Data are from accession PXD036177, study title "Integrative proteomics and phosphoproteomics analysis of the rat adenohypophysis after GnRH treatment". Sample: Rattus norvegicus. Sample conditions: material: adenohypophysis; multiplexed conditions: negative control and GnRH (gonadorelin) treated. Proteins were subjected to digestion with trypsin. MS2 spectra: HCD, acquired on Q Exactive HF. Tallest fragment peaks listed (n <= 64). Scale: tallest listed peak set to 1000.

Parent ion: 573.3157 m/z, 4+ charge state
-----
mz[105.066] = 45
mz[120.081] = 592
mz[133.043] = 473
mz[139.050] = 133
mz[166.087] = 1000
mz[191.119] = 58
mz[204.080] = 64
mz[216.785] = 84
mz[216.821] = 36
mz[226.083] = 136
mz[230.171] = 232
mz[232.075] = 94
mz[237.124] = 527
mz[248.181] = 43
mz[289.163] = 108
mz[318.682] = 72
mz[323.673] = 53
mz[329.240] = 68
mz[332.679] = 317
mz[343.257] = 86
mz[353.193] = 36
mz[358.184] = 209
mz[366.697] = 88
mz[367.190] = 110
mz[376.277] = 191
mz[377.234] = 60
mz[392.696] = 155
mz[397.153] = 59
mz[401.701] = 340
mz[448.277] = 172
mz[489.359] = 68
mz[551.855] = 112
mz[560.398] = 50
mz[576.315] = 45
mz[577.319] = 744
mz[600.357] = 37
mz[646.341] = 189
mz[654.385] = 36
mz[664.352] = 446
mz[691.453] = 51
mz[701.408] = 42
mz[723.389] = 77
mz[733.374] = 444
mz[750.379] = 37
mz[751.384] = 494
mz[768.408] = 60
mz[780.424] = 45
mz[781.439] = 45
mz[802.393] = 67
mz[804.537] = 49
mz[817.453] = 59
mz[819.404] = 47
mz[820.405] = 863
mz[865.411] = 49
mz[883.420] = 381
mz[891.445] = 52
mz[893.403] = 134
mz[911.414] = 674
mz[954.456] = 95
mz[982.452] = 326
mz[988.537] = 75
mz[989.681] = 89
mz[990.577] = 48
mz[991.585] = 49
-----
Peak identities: 376.277 (y1), 489.359 (y2), 560.398 (y3), 600.357 (b3), 701.408 (b4), 230.171 (cleaved tag)
First choice: (tmt)-ELQTMADQETVSPAAIK(tmt)
Estimated confidence: fairly confident, 90%
PTMs: a TMT 6/10/11-plex tag on the N-terminus and a TMT 6/10/11-plex tag on K17; Chemical formula: C93[13C]8H170N22[15N]2O33S; Error: +2.0 ppm; Matched intensity: 5%; Protein match: Pyrroline-5-carboxylate reductase (Pycr1, A0ABK0LMJ1); Residues: 341-357; Protein's organism: Rattus norvegicus; Order not fixed by the main ion series: E1-Q3, M5-A14
Probable second peptide in the scan: (tmt)-FAESSC(cam)AF (2+, m/z 574.27): 166.087 (y1), 237.124 (y2), 397.153 (y3), 448.277 (b2), 577.319 (b3), 664.352 (b4), 751.384 (b5), 911.414 (b6), 982.452 (b7)